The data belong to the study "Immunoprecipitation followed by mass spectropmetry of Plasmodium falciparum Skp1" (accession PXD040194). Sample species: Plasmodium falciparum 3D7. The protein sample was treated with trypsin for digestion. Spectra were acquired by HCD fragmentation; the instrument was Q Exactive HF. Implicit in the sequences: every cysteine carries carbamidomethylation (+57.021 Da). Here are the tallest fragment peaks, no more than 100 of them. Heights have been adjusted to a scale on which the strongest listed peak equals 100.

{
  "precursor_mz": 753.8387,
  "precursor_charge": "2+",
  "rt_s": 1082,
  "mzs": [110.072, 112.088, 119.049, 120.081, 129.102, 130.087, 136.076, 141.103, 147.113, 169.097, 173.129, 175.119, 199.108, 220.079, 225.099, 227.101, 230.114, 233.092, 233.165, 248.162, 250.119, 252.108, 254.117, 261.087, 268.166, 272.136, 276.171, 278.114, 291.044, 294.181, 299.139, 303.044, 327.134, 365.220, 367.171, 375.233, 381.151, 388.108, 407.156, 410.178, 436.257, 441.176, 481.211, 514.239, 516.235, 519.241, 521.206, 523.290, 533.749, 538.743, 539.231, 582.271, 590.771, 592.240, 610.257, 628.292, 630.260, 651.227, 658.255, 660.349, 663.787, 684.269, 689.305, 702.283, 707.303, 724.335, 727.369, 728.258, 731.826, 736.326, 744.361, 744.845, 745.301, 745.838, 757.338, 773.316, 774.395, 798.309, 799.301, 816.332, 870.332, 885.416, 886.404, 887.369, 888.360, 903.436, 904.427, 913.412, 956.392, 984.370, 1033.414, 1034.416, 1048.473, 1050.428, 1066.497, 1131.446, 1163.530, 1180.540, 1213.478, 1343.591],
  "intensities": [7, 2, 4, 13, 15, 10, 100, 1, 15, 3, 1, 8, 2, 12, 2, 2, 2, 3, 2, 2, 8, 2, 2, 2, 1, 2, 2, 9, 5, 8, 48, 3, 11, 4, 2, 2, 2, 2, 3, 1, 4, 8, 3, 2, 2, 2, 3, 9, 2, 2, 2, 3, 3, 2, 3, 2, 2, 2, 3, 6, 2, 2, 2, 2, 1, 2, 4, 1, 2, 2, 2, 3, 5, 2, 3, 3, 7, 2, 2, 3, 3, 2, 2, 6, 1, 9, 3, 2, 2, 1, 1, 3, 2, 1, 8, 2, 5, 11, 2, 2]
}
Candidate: YYNYENHSAAFK, probability 99%
Molecular formula: C70H91N17O21
Calculated monoisotopic mass: 1505.6575 Da
Error: +3.5 ppm
From protein: Spermidine synthase (PF3D7_1129000, Q8II73)
Location: 298-309
Protein's organism: Plasmodium falciparum
Order taken from the database: none
What each peak is: 110.072 [immonium H] | 120.081 [immonium F] | 129.102 [y1-H2O] | 130.087 [y1-NH3] | 136.076 [immonium Y] | 147.113 [y1] | 225.099 [int(HS)] | 230.114 [int(SAA)] | 250.119 [int(YN-CO)] | 252.108 [int(NH)] | 276.171 [y2-H2O] | 278.114 [int(YN)] | 294.181 [y2] | 299.139 [a2] | 327.134 [b2] | 365.220 [y3] | 367.171 [int(HSAA)] | 381.151 [int(ENH)] | 407.156 [int(NYE)] | 410.178 [int(NHSA)] | 436.257 [y4] | 441.176 [b3] | 523.290 [y5] | 533.749 [y9 2+] | 582.271 [y10-NH3 2+] | 590.771 [y10 2+] | 660.349 [y6] | 663.787 [y11-NH3 2+] | 744.845 [prec-H2O 2+] | 774.395 [y7] | 885.416 [y8-H2O] | 886.404 [y8-NH3] | 903.436 [y8] | 956.392 [a7] | 984.370 [b7] | 1048.473 [y9-H2O] | 1066.497 [y9] | 1163.530 [y10-NH3] | 1180.540 [y10] | 1213.478 [b10] | 1343.591 [y11]